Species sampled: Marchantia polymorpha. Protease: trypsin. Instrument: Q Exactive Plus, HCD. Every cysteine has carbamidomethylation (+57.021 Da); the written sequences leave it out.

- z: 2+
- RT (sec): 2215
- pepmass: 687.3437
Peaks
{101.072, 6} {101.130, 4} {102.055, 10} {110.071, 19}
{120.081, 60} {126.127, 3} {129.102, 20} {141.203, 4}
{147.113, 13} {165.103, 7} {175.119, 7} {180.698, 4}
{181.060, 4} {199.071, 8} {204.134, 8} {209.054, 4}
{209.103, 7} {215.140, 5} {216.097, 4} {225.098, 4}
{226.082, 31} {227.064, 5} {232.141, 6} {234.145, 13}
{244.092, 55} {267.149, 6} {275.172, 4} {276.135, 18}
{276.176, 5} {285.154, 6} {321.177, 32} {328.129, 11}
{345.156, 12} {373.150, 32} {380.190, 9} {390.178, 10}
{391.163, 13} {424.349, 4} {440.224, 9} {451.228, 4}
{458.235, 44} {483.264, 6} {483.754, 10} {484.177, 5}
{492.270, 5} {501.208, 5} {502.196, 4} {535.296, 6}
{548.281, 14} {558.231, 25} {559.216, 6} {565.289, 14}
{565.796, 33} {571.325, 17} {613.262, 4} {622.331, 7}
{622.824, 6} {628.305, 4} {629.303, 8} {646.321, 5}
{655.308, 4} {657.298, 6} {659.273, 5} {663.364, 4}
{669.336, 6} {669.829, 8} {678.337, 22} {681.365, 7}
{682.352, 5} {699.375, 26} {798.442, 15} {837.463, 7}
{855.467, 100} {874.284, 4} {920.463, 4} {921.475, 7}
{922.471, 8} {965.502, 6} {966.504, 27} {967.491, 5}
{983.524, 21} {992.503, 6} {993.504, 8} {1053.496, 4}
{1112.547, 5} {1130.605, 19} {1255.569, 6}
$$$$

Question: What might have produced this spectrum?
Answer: ENFQGVQIHSSK (very high)

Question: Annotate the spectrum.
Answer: 101.072 = imm(Q), 102.055 = a1+, 110.071 = imm(H), 120.081 = imm(F), 129.102 = y1-H2O+, 147.113 = y1+, 216.097 = a2+, 225.098 = int. HS, 226.082 = b2-H2O+, 227.064 = b2-NH3+, 234.145 = y2+, 244.092 = b2+, 276.135 = int. FQ, 285.154 = int. QGV, 321.177 = y3+, 373.150 = b3-H2O+, 390.178 = int. NFQ, 391.163 = b3+, 440.224 = y4-H2O+, 458.235 = y4+, 483.264 = y9-H2O++, 483.754 = y9-NH3++, 492.270 = y9++, 501.208 = b4-H2O+, 502.196 = b4-NH3+, 558.231 = b5-H2O+, 559.216 = b5-NH3+, 565.796 = y10++, 571.325 = y5+, 622.824 = y11++, 657.298 = b6-H2O+, 678.337 = parent-H2O++, 681.365 = y6-H2O+, 682.352 = y6-NH3+, 699.375 = y6+, 798.442 = y7+, 837.463 = y8-H2O+, 855.467 = y8+, 965.502 = y9-H2O+, 966.504 = y9-NH3+, 983.524 = y9+, 1053.496 = b9+, 1130.605 = y10+